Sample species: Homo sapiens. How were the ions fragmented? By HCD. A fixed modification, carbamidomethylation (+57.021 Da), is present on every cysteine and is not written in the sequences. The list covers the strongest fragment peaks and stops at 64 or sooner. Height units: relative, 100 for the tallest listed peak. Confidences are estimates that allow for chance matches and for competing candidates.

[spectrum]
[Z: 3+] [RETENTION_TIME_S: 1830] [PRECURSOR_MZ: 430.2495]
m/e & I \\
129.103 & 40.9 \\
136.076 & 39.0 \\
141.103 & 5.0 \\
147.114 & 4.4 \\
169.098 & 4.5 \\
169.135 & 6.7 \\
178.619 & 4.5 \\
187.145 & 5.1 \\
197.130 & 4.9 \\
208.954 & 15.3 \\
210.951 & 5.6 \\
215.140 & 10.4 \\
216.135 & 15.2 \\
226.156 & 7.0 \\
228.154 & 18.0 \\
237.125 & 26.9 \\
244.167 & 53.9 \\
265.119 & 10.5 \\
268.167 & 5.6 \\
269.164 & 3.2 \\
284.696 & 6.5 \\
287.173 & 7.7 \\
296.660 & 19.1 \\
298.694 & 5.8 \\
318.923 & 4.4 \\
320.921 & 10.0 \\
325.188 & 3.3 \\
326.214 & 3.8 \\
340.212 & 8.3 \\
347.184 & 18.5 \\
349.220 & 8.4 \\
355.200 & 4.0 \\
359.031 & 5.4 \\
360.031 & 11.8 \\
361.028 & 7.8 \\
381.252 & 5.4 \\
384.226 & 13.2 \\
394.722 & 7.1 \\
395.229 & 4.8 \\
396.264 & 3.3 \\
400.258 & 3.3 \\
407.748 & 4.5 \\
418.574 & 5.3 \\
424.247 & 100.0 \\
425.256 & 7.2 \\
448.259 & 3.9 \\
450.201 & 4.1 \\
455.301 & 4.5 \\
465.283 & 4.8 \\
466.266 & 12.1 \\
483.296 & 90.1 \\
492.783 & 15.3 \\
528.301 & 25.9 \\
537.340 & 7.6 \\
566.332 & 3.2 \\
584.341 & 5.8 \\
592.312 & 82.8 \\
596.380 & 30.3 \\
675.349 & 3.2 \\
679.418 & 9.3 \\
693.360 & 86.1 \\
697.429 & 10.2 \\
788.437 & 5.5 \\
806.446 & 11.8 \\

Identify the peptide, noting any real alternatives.
  SKAPVLTYGQPK (confident)

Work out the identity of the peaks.
ion	m/z
precursor-H2O+++	424.25
b5	483.30
y6	693.36
y5	592.31
y2	244.17
y1-H2O	129.10
imm(Y)	136.08
b6	596.38
int. TY-CO	237.13
y10-H2O++	528.30
y5++	296.66
y6++	347.18
y9-H2O++	492.78
b2	216.14
b4	384.23
b5-NH3	466.27
y7	806.45
int. TY	265.12
int. LT	215.14
b7	697.43
b7-H2O	679.42
b7++	349.22
b7-H2O++	340.21
b3	287.17
y7-H2O++	394.72
y2-H2O	226.16
int. PV-CO	169.14
b6++	298.69
int. APV	268.17
y7-H2O	788.44
int. APVL	381.25
int. LT-CO	187.15
int. AP-CO	141.10
int. PV	197.13
b5-H2O	465.28
int. AP	169.10
a5	455.30
y1	147.11
int. TYGQ	450.20
y3-NH3	355.20
int. KAPV	396.26
y6-H2O	675.35
b3-H2O	269.16

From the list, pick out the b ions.
b2, b3, b4, b5, b6 and b7.

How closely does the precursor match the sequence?
Error +6.2 ppm vs. calculated m/z 430.2468.

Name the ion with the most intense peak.
m/z 424.247 is due to precursor-H2O+++, that is, the whole peptide after loss of water.

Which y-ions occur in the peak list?
y1, y2, y5, y6 and y7.